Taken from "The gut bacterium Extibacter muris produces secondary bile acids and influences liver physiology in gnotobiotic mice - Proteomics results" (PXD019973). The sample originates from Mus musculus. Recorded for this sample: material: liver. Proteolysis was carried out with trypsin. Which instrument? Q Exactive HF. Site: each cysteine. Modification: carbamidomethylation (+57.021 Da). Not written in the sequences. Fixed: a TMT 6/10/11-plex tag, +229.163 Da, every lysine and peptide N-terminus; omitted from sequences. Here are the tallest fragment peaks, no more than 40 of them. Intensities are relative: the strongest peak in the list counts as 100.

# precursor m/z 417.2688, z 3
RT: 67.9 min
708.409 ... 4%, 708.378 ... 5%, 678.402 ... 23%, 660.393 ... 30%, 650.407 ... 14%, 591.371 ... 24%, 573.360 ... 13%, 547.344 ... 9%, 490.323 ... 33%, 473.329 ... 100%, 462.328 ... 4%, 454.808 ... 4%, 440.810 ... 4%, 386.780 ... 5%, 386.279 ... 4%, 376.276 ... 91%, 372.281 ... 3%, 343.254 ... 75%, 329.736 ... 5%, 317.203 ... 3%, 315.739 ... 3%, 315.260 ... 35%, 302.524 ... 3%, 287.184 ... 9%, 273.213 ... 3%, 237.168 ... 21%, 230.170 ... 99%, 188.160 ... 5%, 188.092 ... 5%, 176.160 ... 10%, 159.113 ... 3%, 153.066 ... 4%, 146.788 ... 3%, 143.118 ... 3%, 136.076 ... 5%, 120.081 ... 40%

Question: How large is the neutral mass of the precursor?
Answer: The neutral mass is 1248.785 Da, from (m/z − 1.00728) × 3.

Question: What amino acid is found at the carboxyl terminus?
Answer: Lysine, i.e. K.

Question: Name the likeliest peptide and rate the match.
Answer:
- IFTSVPK (confident)

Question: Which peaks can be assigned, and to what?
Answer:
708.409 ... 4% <?>, 708.378 ... 5% <?>, 678.402 ... 23% <b4>, 660.393 ... 30% <b4-H2O>, 650.407 ... 14% <a4>, 591.371 ... 24% <b3>, 573.360 ... 13% <b3-H2O>, 547.344 ... 9% <?>, 490.323 ... 33% <b2>, 473.329 ... 100% <y2>, 462.328 ... 4% <a2>, 454.808 ... 4% <?>, 440.810 ... 4% <?>, 386.780 ... 5% <?>, 386.279 ... 4% <?>, 376.276 ... 91% <y1>, 372.281 ... 3% <?>, 343.254 ... 75% <b1>, 329.736 ... 5% <?>, 317.203 ... 3% <?>, 315.739 ... 3% <?>, 315.260 ... 35% <a1>, 302.524 ... 3% <?>, 287.184 ... 9% <?>, 273.213 ... 3% <?>, 237.168 ... 21% <y2^2+>, 230.170 ... 99% <whole tag>, 188.160 ... 5% <?>, 188.092 ... 5% <?>, 176.160 ... 10% <?>, 159.113 ... 3% <?>, 153.066 ... 4% <?>, 146.788 ... 3% <?>, 143.118 ... 3% <?>, 136.076 ... 5% <?>, 120.081 ... 40% <imm(F)>

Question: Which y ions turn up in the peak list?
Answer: y1 and y2.

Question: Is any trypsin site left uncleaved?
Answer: Zero missed sites.